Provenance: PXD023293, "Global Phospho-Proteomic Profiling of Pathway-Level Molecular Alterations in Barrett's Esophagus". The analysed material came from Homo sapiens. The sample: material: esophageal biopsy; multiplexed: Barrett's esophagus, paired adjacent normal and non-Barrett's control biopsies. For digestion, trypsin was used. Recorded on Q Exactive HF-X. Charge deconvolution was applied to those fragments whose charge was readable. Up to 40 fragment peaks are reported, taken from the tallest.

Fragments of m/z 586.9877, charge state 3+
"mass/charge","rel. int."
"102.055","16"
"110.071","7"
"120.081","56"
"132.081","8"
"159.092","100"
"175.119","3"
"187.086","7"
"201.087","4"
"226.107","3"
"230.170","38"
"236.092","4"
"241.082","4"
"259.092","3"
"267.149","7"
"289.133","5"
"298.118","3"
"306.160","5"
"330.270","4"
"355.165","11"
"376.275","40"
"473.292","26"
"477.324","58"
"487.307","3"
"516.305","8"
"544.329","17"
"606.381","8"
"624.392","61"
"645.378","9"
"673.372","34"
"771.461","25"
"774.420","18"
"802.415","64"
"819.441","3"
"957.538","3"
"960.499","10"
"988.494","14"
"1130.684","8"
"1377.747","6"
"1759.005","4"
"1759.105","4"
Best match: K(+229.16)DAEEWFFTK(+229.16)
Est. probability: 98%
Modifications: a TMT 6/10/11-plex tag on K1 and a TMT 6/10/11-plex tag on K10; Formula: C78[13C]8H125N15[15N]2O22; Precursor error: +1.1 ppm; Matched intensity: 86%; Backbone bonds with an ion: 8 of 9; Taxon: Homo sapiens; Residues the ladder does not order: K1-D2
Peak identities:
* 376.28 = y1
* 477.32 = y2
* 624.39 = y3
* 771.46 = y4
* 957.54 = y5
* 473.29 = b2
* 544.33 = b3
* 673.37 = b4
* 802.42 = b5
* 988.49 = b6
* 606.38 = y3-H2O
* 330.27 = a1
* 645.38 = a4
* 774.42 = a5
* 960.50 = a6
* 201.09 = int. AE
* 241.08 = int. EE-H2O
* 259.09 = int. EE
* 102.06 = immonium E
* 120.08 = immonium F
* 159.09 = immonium W
* 230.17 = tag ion